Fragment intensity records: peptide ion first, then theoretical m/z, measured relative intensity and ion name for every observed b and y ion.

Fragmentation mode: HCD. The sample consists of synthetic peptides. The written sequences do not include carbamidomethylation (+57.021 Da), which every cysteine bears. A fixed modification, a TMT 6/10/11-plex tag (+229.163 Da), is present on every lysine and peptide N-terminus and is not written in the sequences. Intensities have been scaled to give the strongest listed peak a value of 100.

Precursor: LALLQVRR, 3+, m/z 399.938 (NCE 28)
166.114 ... 2.0 <y2++>
175.119 ... 73.0 <y1>
215.648 ... 8.0 <y3++>
279.677 ... 11.0 <y4++>
331.220 ... 7.0 <y2>
336.219 ... 11.0 <y5++>
343.254 ... 12.0 <b1>
392.761 ... 3.0 <y6++>
414.291 ... 67.0 <b2>
428.280 ... 22.0 <y7++>
430.288 ... 16.0 <y3>
512.347 ... 51.0 <b7++>
527.375 ... 100.0 <b3>
558.347 ... 10.0 <y4>
640.460 ... 20.0 <b4>
671.431 ... 2.0 <y5>
768.518 ... 7.0 <b5>
855.552 ... 1.0 <y7>
867.586 ... 2.0 <b6>

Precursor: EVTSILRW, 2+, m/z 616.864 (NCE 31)
205.097 ... 16.0 <y1>
359.213 ... 30.0 <b1>
458.281 ... 17.0 <b2>
474.282 ... 6.0 <y3>
514.819 ... 100.0 <b7++>
559.329 ... 14.0 <b3>
646.361 ... 41.0 <b4>
674.398 ... 11.0 <y5>
759.445 ... 86.0 <b5>
775.446 ... 29.0 <y6>
872.529 ... 55.0 <b6>
874.515 ... 55.0 <y7>

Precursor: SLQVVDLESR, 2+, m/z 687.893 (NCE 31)
175.119 ... 16.0 <y1>
262.151 ... 75.0 <y2>
317.202 ... 17.0 <b1>
391.194 ... 2.0 <y3>
430.286 ... 15.0 <b2>
504.278 ... 100.0 <y4>
558.345 ... 25.0 <b3>
619.305 ... 6.0 <y5>
657.413 ... 25.0 <b4>
718.373 ... 10.0 <y6>
756.482 ... 19.0 <b5>
817.441 ... 10.0 <y7>
871.509 ... 93.0 <b6>
945.500 ... 11.0 <y8>
984.593 ... 13.0 <b7>
1058.584 ... 12.0 <y9>
1113.635 ... 40.0 <b8>
1200.667 ... 7.0 <b9>

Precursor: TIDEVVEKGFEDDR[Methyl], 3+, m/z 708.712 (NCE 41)
189.135 ... 90.0 <y1>
304.162 ... 100.0 <y2>
331.218 ... 24.0 <b1>
419.188 ... 9.0 <y3>
444.302 ... 8.0 <b2>
548.231 ... 2.0 <y4>
555.293 ... 7.0 <y7++>
559.329 ... 37.0 <b3>
619.814 ... 3.0 <y8++>
669.349 ... 4.0 <y9++>
686.908 ... 5.0 <b8++>
688.371 ... 32.0 <b4>
695.299 ... 2.0 <y5>
715.419 ... 4.0 <b9++>
718.883 ... 3.0 <y10++>
752.321 ... 11.0 <y6>
783.404 ... 7.0 <y11++>
787.440 ... 19.0 <b5>
788.953 ... 3.0 <b10++>
840.918 ... 3.0 <y12++>
853.474 ... 3.0 <b11++>
886.508 ... 8.0 <b6>
897.460 ... 2.0 <y13++>
910.988 ... 10.0 <b12++>
968.501 ... 4.0 <b13++>
1015.551 ... 6.0 <b7>
1238.621 ... 2.0 <y8>

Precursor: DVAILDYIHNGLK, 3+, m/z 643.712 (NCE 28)
345.197 ... 4.0 <b1>
376.276 ... 22.0 <y1>
399.245 ... 100.0 <y5++>
444.266 ... 3.0 <b2>
455.787 ... 14.0 <y6++>
489.360 ... 9.0 <y2>
515.303 ... 7.0 <b3>
537.319 ... 30.0 <y7++>
546.381 ... 50.0 <y3>
594.832 ... 3.0 <y8++>
628.387 ... 20.0 <b4>
635.356 ... 58.0 <b9++>
651.374 ... 2.0 <y9++>
660.424 ... 76.0 <y4>
692.377 ... 37.0 <b10++>
707.916 ... 1.0 <y10++>
720.888 ... 12.0 <b11++>
741.471 ... 6.0 <b5>
743.435 ... 1.0 <y11++>
777.430 ... 8.0 <b12++>
792.969 ... 2.0 <y12++>
797.483 ... 38.0 <y5>
856.498 ... 50.0 <b6>
910.567 ... 2.0 <y6>
1019.561 ... 29.0 <b7>
1132.645 ... 30.0 <b8>

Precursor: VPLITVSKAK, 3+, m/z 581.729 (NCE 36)
329.239 ... 54.0 <b1>
376.276 ... 6.0 <y1>
402.789 ... 2.0 <y3++>
426.291 ... 1.0 <b2>
446.305 ... 5.0 <y4++>
447.313 ... 6.0 <y2>
495.839 ... 4.0 <y5++>
539.375 ... 4.0 <b3>
546.363 ... 10.0 <y6++>
602.905 ... 10.0 <y7++>
648.936 ... 2.0 <b8++>
652.460 ... 3.0 <b4>
659.447 ... 4.0 <y8++>
684.455 ... 2.0 <b9++>
707.974 ... 100.0 <y9++>
753.507 ... 2.0 <b5>
804.571 ... 2.0 <y3>
891.603 ... 7.0 <y4>
990.671 ... 3.0 <y5>
1091.719 ... 5.0 <y6>
1204.803 ... 1.0 <y7>

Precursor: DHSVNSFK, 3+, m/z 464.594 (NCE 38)
241.632 ... 94.3 <b2++>
285.148 ... 80.0 <b3++>
334.682 ... 8.6 <b4++>
345.197 ... 45.7 <b1>
376.276 ... 100.0 <y1>
482.256 ... 71.4 <b2>
523.344 ... 51.4 <y2>
569.288 ... 51.4 <b3>
610.376 ... 42.8 <y3>
668.357 ... 7.1 <b4>
724.419 ... 41.4 <y4>

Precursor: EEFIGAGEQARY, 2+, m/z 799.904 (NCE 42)
182.081 ... 2.0 <y1>
338.182 ... 8.0 <y2>
359.213 ... 51.0 <b1>
409.219 ... 7.0 <y3>
488.255 ... 100.0 <b2>
537.278 ... 18.0 <y4>
556.280 ... 2.0 <y10++>
635.324 ... 89.0 <b3>
666.321 ... 3.0 <y5>
709.367 ... 2.0 <b11++>
723.342 ... 6.0 <y6>
748.408 ... 33.0 <b4>
794.379 ... 5.0 <y7>
805.429 ... 53.0 <b5>
851.401 ... 22.0 <y8>
876.466 ... 21.0 <b6>
933.488 ... 23.0 <b7>
964.485 ... 11.0 <y9>
1062.531 ... 15.0 <b8>
1111.553 ... 17.0 <y10>
1190.589 ... 4.0 <b9>
1240.596 ... 11.0 <y11>

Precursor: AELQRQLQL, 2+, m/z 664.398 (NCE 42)
132.102 ... 8.0 <y1>
260.160 ... 15.0 <y2>
301.207 ... 44.0 <b1>
373.245 ... 1.0 <y3>
393.235 ... 8.0 <y6++>
414.250 ... 60.0 <b5++>
430.250 ... 100.0 <b2>
478.280 ... 22.0 <b6++>
534.822 ... 15.0 <b7++>
543.334 ... 84.0 <b3>
598.851 ... 12.0 <b8++>
657.404 ... 6.0 <y5>
671.393 ... 46.0 <b4>
785.463 ... 21.0 <y6>
827.494 ... 10.0 <b5>
898.547 ... 16.0 <y7>
955.552 ... 1.0 <b6>
1027.589 ... 10.0 <y8>
1068.636 ... 1.0 <b7>